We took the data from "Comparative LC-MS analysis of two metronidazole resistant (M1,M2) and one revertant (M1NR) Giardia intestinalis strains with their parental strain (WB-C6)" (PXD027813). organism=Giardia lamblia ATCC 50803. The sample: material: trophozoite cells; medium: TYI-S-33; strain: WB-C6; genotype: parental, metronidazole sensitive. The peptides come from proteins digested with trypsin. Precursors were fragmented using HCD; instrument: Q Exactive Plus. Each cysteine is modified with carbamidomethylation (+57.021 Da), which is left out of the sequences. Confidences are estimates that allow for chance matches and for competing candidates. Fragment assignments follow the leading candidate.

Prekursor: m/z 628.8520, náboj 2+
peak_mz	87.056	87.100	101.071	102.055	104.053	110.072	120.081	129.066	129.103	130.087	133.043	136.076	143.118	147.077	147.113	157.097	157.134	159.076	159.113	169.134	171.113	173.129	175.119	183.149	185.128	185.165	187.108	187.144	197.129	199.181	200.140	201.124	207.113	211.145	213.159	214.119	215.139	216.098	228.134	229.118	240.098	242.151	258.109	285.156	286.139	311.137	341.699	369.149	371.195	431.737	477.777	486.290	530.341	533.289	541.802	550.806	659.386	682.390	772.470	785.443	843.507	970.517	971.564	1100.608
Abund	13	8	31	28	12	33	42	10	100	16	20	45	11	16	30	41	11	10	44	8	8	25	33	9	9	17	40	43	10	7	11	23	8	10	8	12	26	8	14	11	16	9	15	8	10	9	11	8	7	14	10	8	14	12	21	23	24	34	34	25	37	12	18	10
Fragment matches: 129.103 -> a2, 157.097 -> b2, 843.507 -> y7, 772.470 -> y6, 101.071 -> imm Q, 147.113 -> y1, 102.055 -> imm E, 659.386 -> y5, 550.806 -> y9++, 541.802 -> y9-H2O++, 971.564 -> y8, 130.087 -> y1-NH3, 530.341 -> y4, 87.056 -> imm N, 477.777 -> y8-NH3++, 286.139 -> b3, 1100.608 -> y9, 486.290 -> y8++
Proposed peptide: GVEQALENIRK
Assignment confidence: high, 99%
Close rivals: none in contention
Modified residues: none
Calculated mass: 1255.6884 Da
Intensity explained: 37%
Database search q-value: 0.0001
Protein match: phosphopyruvate hydratase (GL50803_0011118, E2RTS6)
Protein's organism: Giardia intestinalis
Neutral mass: 1255.689 Da
Residues the ladder does not order: G1-V2, N8-R10